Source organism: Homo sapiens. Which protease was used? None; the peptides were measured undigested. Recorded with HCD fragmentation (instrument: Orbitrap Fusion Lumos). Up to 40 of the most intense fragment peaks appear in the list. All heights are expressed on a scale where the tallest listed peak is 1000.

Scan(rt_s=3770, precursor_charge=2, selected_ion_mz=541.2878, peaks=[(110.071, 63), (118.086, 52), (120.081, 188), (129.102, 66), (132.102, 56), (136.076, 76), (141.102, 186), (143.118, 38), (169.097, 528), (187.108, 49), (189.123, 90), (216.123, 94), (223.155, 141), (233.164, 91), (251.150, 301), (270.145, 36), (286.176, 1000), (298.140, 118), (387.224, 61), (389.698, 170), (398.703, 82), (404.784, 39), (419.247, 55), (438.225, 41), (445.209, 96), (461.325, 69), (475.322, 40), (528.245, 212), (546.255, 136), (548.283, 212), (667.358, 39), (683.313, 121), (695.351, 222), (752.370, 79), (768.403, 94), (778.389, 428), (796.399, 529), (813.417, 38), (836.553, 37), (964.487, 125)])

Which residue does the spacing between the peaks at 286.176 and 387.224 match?
The step is 101.048; threonine (T) has residue mass 101.048 and matches it.

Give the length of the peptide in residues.
It has 10 residues.

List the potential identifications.
HLPAEFTPAV - very strong

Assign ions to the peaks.
110.071 imm. H; 118.086 y1; 120.081 imm. F; 141.102 int. PA-CO; 169.097 int. PA; 189.123 y2; 223.155 a2; 251.150 b2; 270.145 int. TPA; 286.176 y3; 298.140 int. PAE; 387.224 y4; 389.698 b7-H2O²⁺; 398.703 b7²⁺; 438.225 b8-H2O²⁺; 445.209 int. PAEF; 546.255 int. PAEFT; 548.283 b5; 667.358 a6; 695.351 b6; 768.403 a7; 778.389 b7-H2O; 796.399 b7; 813.417 y8-H2O; 964.487 b9

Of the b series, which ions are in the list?
b2, b5, b6, b7 and b9.

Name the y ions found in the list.
y1, y2, y3 and y4.

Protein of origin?
Hemoglobin subunit alpha (HBA1, P69905), residues 113 to 122.

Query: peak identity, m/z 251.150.
The peak at m/z 251.150 comes from b2, that is, the first 2 residues (HL), charge 1+.